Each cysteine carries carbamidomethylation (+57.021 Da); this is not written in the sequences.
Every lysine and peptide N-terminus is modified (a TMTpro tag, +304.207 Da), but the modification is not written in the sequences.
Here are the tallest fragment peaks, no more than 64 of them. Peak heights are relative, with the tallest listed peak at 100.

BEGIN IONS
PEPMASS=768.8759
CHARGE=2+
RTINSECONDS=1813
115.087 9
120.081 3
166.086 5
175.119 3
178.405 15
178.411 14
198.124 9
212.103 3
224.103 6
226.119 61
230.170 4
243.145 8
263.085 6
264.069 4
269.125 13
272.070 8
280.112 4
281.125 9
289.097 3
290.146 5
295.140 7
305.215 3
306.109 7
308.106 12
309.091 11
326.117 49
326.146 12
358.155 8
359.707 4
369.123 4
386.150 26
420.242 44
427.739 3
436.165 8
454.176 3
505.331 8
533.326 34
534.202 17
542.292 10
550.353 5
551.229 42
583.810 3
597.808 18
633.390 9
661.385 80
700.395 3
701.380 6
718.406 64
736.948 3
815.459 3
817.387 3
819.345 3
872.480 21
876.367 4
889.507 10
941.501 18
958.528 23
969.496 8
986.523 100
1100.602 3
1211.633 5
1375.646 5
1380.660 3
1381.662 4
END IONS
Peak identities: immonium F 120.081, y1 166.086, int(PQ-CO) 198.124, int(NP) 212.103, int(PQ) 226.119, int(PGN) 269.125, int(QC) 289.097, cleaved tag 305.215, y2-H2O 308.106, y2 326.117, int(GPGN) 326.146, int(PQC) 386.150, b1 420.242, y3-H2O 436.165, y3 454.176, a2 505.331, b2 533.326, y4-NH3 534.202, y4 551.229, a3 633.390, b3 661.385, b4-H2O 700.395, b4-NH3 701.380, b4 718.406, b5 815.459, y7 819.345, b6 872.480, y8 876.367, a7 958.528, b7-NH3 969.496, b7 986.523, b9 1211.633
Putative peptide: DIQGPGNPQCF
Estimated confidence: near certain, 99%
Modified residues: only the fixed ones
Molecular formula: C60[13C]7H102N16[15N]2O21S
Precursor error: +0.6 ppm
Bonds covered: 10 of 10
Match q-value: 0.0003
Species: Homo sapiens
Observed mass: 1535.737 Da

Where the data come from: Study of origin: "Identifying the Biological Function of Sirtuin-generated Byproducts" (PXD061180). The sample is from Homo sapiens. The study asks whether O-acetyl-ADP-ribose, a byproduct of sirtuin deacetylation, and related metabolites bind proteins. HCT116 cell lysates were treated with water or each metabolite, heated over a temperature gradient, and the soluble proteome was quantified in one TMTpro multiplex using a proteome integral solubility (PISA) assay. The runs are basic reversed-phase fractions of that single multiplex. Recorded for this sample: strain: HCT116; material: cell lysate; extract: soluble fraction after 48-58 °C heat gradient; multiplexed treatments: water control, O-acetyl-ADP-ribose, ADP-ribose, nicotinamide, NAD, AMP (1 mM each). Enzyme used for proteolysis: trypsin. These are HCD spectra acquired on Orbitrap Fusion Lumos.